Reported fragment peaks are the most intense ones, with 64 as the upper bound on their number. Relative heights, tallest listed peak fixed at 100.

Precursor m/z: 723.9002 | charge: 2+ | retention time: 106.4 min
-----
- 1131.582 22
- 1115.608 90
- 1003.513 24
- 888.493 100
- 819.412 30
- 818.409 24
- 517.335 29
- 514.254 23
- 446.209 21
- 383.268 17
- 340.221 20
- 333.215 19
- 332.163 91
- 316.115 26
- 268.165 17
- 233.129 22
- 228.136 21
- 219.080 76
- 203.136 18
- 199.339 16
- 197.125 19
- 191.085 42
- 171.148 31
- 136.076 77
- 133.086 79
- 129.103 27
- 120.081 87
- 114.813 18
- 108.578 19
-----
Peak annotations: 129.103 y1-H2O, 191.085 a2, 219.080 b2, 268.165 b3-CH4SO, 332.163 b3, 333.215 y3, 446.209 b4, 517.335 y5, 888.493 y8
Interpretation: M(ox)ALNIEEIIASVK (99%)
Intensity explained: 38% | Backbone bonds with an ion: 6 of 12 | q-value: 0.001 | Source protein: Large ribosomal subunit protein bL12 (rplL, P02394) | Taxon: Bacillus subtilis

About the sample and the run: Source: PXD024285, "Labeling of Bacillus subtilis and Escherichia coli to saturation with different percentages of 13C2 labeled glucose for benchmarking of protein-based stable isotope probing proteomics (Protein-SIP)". The study's record names Escherichia coli and Bacillus subtilis subsp. subtilis 6051-HGW. Enzyme: trypsin. Acquisition details: instrument Q Exactive Plus, fragmentation HCD.